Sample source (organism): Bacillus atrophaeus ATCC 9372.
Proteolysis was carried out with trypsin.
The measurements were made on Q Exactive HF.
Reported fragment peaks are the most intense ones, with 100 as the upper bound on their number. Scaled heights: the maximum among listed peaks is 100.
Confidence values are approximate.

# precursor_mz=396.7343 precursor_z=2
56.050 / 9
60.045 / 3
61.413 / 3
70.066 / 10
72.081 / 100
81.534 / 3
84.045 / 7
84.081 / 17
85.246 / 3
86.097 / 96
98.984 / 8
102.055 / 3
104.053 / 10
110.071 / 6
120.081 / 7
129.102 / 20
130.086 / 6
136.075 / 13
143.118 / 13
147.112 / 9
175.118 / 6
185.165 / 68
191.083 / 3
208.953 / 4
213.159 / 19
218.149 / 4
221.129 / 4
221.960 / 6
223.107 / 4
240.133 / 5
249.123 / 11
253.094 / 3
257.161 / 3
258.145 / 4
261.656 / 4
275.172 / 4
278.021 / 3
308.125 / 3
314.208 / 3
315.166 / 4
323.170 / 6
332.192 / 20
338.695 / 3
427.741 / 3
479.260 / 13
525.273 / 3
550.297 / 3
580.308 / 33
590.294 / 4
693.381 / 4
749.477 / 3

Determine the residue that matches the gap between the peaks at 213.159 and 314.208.
The residue matching the gap of 101.049 is threonine (T), residue mass 101.048.

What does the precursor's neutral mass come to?
With 1.00728 as the proton mass, (m/z − 1.00728) × 2 = 791.454 Da.

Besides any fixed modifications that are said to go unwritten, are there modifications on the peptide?
No.

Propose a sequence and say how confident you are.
{"VLTFGQK": "99%"}

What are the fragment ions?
{"72.081": "Imm-V", "84.045": "Imm-Q-NH3", "84.081": "Imm-K-NH3", "86.097": "Imm-L/I", "120.081": "Imm-F", "129.102": "y1-H2O", "130.086": "y1-NH3", "147.112": "y1", "185.165": "a2", "213.159": "b2", "221.129": "int(TF-CO)", "240.133": "y4++", "249.123": "int(TF)", "257.161": "y2-H2O", "258.145": "y2-NH3", "275.172": "y2", "314.208": "b3", "315.166": "y3-NH3", "332.192": "y3", "479.260": "y4", "580.308": "y5"}

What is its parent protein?
Endonuclease MutS2 (mutS2, A0ABM5LZK9), residues 647 to 653.

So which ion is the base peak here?
The signal at m/z 72.081 is annotated Imm-V: the immonium ion of valine.

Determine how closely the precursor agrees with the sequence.
The calculated m/z is 396.7343, so the error is -0.1 ppm.